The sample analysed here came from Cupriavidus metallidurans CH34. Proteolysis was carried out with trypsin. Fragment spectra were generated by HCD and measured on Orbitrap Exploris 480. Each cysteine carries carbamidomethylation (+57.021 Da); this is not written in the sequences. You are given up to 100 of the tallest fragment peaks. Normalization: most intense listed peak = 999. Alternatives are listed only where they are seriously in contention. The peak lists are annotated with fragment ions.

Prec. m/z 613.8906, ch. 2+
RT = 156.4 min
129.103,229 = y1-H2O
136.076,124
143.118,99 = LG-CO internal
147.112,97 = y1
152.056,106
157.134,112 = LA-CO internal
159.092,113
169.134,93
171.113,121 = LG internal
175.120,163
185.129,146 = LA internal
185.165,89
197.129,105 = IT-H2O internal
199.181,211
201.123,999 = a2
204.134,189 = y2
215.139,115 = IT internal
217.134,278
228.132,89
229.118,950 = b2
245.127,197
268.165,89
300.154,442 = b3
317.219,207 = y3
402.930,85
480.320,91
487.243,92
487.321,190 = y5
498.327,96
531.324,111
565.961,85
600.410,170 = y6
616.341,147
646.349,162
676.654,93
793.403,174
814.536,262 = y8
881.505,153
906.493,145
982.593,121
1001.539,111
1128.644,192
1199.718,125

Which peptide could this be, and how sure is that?
DLAITLLGIIGK, 99%

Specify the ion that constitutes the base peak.
The peak at m/z 201.123 comes from a2, that is, the first 2 residues (DL), charge 1+, minus CO.

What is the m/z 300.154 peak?
It is b3 at m/z 300.154: the first 3 residues (DLA), charge 1+.